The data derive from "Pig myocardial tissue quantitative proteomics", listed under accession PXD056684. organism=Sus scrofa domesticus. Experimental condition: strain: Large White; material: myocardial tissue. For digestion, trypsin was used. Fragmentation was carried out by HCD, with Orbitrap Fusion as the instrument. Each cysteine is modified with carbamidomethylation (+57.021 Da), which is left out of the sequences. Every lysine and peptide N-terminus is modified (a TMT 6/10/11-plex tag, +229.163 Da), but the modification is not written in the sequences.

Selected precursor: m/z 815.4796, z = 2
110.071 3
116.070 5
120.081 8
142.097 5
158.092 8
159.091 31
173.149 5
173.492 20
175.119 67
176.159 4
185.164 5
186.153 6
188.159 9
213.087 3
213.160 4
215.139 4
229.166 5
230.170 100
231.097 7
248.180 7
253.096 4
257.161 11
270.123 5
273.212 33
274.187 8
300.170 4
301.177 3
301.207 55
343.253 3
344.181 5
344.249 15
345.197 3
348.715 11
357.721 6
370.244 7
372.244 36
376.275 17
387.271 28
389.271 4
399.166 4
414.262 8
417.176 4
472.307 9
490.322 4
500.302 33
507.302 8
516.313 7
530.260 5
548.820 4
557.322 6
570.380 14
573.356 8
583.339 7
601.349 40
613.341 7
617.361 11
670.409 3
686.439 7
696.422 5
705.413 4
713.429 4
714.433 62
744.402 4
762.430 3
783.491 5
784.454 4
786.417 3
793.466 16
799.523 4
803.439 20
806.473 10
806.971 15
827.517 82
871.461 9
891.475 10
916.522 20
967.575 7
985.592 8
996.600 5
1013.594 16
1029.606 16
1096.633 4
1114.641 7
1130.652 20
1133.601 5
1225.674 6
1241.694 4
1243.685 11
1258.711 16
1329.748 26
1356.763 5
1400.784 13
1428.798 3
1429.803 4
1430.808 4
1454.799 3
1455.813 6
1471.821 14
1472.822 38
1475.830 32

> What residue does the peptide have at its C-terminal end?
That is arginine (R).

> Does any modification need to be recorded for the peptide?
No modification to report.

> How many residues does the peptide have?
Residue count: 12.

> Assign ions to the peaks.
158.092 is y1-NH3, 159.091 is imm W, 175.119 is y1, 185.164 is internal-LV-CO, 213.087 is internal-TE-H2O, 213.160 is internal-LV, 215.139 is internal-TL, 230.170 is whole tag, 231.097 is internal-TE, 257.161 is y2-NH3, 273.212 is a1, 274.187 is y2, 300.170 is internal-LW, 301.207 is b1, 344.181 is internal-TEL, 344.249 is a2, 370.244 is y3-NH3, 372.244 is b2, 387.271 is y3, 399.166 is internal-WTE-H2O, 417.176 is internal-WTE, 472.307 is a3, 500.302 is b3, 516.313 is y4, 530.260 is internal-LWTE, 557.322 is y9-NH3^2, 573.356 is a4, 583.339 is b4-H2O, 601.349 is b4, 617.361 is y5, 686.439 is a5, 696.422 is b5-H2O, 714.433 is b5, 786.417 is y6-NH3, 799.523 is a6, 803.439 is y6, 806.473 is p-H2O^2, 806.971 is p-NH3^2, 827.517 is b6, 916.522 is y7, 1013.594 is b7, 1029.606 is y8, 1096.633 is b8-H2O, 1114.641 is b8, 1130.652 is y9, 1225.674 is b9-H2O, 1241.694 is y10-NH3, 1243.685 is b9, 1258.711 is y10, 1329.748 is y11, 1356.763 is b10

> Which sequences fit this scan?
AAQTLLWTELVR, 0.99

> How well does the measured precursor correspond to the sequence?
Expected m/z 815.4799; deviation -0.4 ppm.

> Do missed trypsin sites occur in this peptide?
No, none.